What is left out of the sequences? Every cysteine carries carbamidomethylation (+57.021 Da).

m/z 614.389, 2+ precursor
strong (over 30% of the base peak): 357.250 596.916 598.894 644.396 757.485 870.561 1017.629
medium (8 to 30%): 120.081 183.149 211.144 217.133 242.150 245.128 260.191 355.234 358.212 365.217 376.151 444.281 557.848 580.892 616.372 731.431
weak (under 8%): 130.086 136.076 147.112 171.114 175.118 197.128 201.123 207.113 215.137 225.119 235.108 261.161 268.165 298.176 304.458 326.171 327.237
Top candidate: LPFLLSLSPLK
Probability: 99%
Elemental formula: C61H102N12O14
Explained intensity: 63%
Precursor neutral mass: 1226.763 Da
Order not shown by the fragments: S6-L7, P9-L10
Peaks accounted for: 120.081: Imm-F | 130.086: y1-NH3 | 147.112: y1 | 183.149: a2 | 201.123: LS internal | 211.144: b2 | 217.133: PF-CO internal | 245.128: PF internal | 261.161: FL internal | 298.176: LSP internal | 357.250: y3 | 358.212: b3 | 444.281: y4 | 557.848: y10 2+ | 644.396: y6 | 757.485: y7 | 870.561: y8 | 1017.629: y9

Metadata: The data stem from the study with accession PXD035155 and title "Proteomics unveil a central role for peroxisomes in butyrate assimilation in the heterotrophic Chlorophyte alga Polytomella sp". The biological source of the sample is Polytomella sp. SAG 198.80. The sample: strain: SAG 198.80; material: cells; medium: HAP medium with acetate (1 gC/L); time: exponential growth phase. Proteolytic enzyme: trypsin. Measured on Q Exactive HF.